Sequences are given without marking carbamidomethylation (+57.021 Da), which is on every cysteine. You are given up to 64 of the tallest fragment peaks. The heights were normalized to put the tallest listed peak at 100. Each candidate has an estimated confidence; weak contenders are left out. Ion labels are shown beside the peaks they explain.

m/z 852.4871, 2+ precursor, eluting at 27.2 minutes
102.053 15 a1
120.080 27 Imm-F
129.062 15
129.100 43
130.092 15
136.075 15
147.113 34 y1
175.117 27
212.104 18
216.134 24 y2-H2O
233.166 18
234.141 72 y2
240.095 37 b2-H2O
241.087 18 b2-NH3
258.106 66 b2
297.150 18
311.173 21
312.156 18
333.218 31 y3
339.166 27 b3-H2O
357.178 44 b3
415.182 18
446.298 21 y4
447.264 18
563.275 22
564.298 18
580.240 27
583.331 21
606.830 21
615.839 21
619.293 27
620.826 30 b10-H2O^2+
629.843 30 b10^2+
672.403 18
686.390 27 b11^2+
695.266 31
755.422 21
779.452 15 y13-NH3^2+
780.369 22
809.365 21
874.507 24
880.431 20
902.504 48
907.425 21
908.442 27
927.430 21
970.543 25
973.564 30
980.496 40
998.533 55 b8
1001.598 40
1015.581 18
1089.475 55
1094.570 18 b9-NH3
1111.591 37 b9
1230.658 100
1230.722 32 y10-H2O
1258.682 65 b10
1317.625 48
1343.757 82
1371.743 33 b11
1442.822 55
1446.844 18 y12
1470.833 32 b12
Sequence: EQVVKREELFIVSK - secure
PTMs: none
Elemental formula: C77H130N20O23
Source protein: Aldo-keto reductase family 1 member B1 (AKR1B1, P15122)
Species: Oryctolagus cuniculus
Precursor neutral mass: 1702.960 Da

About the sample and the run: Sample from Oryctolagus cuniculus. Recorded for this sample: strain: paternal line R; material: seminal plasma; extract: 1D SDS-PAGE gel slices, in-gel trypsin digest. Proteins were proteolysed with trypsin. Acquisition instrument: TripleTOF 5600.